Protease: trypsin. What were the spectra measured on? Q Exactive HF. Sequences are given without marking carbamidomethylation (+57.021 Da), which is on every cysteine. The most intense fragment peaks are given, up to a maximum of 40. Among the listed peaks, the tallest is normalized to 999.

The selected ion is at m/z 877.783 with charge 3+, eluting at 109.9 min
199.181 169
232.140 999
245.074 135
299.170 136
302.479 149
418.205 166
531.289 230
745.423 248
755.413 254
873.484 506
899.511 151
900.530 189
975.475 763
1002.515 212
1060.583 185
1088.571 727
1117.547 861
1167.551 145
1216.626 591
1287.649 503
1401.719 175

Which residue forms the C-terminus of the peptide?
R, arginine.

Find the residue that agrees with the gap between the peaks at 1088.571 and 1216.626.
Observed 128.055, residue mass 128.059, matched to glutamine (Q).

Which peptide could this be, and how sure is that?
1. AAVERVEGYIQQGIDEGATLLADGR	0.99

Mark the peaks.
232.140 y2+, 299.170 int. QGI, 418.205 y4+, 531.289 y5+, 745.423 y7+, 755.413 b7+, 873.484 y9+, 975.475 b9+, 1002.515 y10+, 1060.583 a10+, 1088.571 b10+, 1117.547 y11+, 1216.626 b11+, 1287.649 y13+, 1401.719 b13+

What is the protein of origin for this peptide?
methylmalonate-semialdehyde dehydrogenase (CoA acylating) (F6W70_01650, A0AAD3ZZ49, Microbacterium maritypicum), residues 329 to 353; the same sequence is also encoded elsewhere (other genes: 1).

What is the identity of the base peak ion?
m/z 232.140 is identified as y2+, representing the last 2 residues (GR), charge 1+.

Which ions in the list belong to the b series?
b7, b9, b10, b11 and b13.

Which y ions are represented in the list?
y2, y4, y5, y7, y9, y10, y11 and y13.